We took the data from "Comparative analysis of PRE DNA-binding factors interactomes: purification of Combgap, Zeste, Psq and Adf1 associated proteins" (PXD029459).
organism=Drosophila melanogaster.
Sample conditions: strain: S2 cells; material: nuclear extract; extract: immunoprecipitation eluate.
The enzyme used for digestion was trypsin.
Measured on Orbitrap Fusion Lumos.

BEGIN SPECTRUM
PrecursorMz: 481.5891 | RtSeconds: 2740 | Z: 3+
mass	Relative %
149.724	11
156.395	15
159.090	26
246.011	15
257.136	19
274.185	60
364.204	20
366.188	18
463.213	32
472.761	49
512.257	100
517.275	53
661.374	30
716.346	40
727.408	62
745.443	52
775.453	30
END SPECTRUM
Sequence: HFVQFGPIQDVR (confidence 90%)
Elemental formula: C67H99N19O17 | Calculated monoisotopic mass: 1441.7466 Da | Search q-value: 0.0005 | Protein match: RE71384p (Rox8, Q8SZP5) | Protein positions: 241-252 | Observed mass: 1441.745 Da | Stretches of unproven order: H1-Q4, F5-G6, P7-I8, Q9-D10, V11-R12
Fragment ions: 274.19 y2+ +VR; 517.28 y4+ +QD; 727.41 y6+ +PI; 364.20 y6++; 512.26 b4+; 716.35 b6+ +FG; 366.19 b3-H2O+; 257.14 a2+